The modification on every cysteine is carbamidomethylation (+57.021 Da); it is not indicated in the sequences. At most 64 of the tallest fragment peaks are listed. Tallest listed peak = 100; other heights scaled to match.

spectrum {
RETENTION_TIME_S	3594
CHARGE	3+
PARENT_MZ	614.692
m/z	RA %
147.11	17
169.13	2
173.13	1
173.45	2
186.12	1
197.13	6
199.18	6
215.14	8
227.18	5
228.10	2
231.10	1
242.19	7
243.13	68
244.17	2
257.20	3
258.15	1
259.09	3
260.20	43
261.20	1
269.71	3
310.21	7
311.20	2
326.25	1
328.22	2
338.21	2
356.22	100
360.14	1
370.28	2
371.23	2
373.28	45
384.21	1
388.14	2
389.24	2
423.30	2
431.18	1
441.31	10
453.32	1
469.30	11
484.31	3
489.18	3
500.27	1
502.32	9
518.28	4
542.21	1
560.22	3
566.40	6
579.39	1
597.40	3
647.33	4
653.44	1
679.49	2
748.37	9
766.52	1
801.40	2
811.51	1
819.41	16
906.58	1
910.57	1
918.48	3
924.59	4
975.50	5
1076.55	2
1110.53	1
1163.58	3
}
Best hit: KKPVIISTGVATEEEIK
Est. probability: 99%
PTMs: none
Share of listed intensity explained: 33%
Bonds covered: 14 of 16
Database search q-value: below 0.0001
Source protein: Pseudaminic acid synthase (pseI, D5RFF8)
Residues: 304-320
Stretches of unproven order: P3-V4
Assignments: 147.11 (y1+), 242.19 (y2-H2O+), 257.20 (b2+), 258.15 (int TGV), 260.20 (y2+), 310.21 (int PVI), 360.14 (int TEE), 371.23 (y3-H2O+), 388.14 (int EEE), 389.24 (y3+), 423.30 (int PVII), 431.18 (int ATEE), 453.32 (b4+), 489.18 (int TEEE), 500.27 (y4-H2O+), 518.28 (y4+), 566.40 (b5+), 647.33 (y5+), 679.49 (b6+), 748.37 (y6+), 766.52 (b7+), 801.40 (y7-H2O+), 819.41 (y7+), 906.58 (b9-H2O+), 918.48 (y8+), 924.59 (b9+), 975.50 (y9+), 1076.55 (y10+), 1163.58 (y11+)

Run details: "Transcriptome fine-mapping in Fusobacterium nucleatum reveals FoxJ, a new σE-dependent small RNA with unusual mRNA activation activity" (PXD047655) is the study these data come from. The sample is from Fusobacterium nucleatum subsp. nucleatum ATCC 23726. Peptides were produced with trypsin as the protease. The fragmentation method was HCD, and the measurements were made on Orbitrap Fusion.